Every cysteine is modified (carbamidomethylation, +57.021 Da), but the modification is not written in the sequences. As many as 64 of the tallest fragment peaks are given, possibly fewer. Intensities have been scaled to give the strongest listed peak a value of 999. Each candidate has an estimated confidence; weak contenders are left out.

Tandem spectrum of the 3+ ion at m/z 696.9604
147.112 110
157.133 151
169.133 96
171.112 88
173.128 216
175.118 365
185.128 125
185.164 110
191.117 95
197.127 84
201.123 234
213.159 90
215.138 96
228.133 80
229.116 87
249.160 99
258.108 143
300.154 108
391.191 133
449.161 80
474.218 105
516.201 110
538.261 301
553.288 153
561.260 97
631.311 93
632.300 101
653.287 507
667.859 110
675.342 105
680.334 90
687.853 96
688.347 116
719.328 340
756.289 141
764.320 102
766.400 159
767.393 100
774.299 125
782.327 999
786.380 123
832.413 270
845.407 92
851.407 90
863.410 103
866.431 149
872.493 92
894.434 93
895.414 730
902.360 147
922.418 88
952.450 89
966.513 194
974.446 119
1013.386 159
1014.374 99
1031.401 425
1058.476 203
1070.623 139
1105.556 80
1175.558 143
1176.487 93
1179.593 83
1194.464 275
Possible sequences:
- ETDHYQQEYIEDFTDR [secure, 99%]
PTMs: none | Formula: C90H125N23O35 | Theoretical neutral mass: 2087.8708 Da | Precursor mass error: -5.5 ppm | Matched intensity: 47% | Bonds covered: 9 of 15 | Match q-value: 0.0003 | Residues the ladder does not order: E1-Q6, T14-D15
Fragment assignments:
147.112 110 none
157.133 151 none
169.133 96 none
171.112 88 none
173.128 216 none
175.118 365 y1
185.128 125 none
185.164 110 none
191.117 95 none
197.127 84 none
201.123 234 none
213.159 90 none
215.138 96 none
228.133 80 none
229.116 87 none
249.160 99 none
258.108 143 int. QE
300.154 108 none
391.191 133 y3
449.161 80 none
474.218 105 none
516.201 110 b8^2
538.261 301 y4
553.288 153 none
561.260 97 none
631.311 93 none
632.300 101 none
653.287 507 y5
667.859 110 none
675.342 105 none
680.334 90 none
687.853 96 none
688.347 116 none
719.328 340 none
756.289 141 b6-18
764.320 102 y6-18
766.400 159 none
767.393 100 none
774.299 125 b6
782.327 999 y6
786.380 123 none
832.413 270 none
845.407 92 none
851.407 90 none
863.410 103 none
866.431 149 none
872.493 92 none
894.434 93 none
895.414 730 y7
902.360 147 b7
922.418 88 none
952.450 89 none
966.513 194 none
974.446 119 none
1013.386 159 b8-18
1014.374 99 b8-17
1031.401 425 b8
1058.476 203 y8
1070.623 139 none
1105.556 80 none
1175.558 143 none
1176.487 93 none
1179.593 83 none
1194.464 275 b9

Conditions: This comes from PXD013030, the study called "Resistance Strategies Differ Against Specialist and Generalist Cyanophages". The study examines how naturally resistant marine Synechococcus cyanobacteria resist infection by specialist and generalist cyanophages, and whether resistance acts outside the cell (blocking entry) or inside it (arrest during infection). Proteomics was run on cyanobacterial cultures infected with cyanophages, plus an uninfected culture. Experimental condition: organism: Synechococcus; treatment: cyanophage infection. Peptides were produced with trypsin as the protease. Fragmentation by HCD; spectra measured on Q Exactive.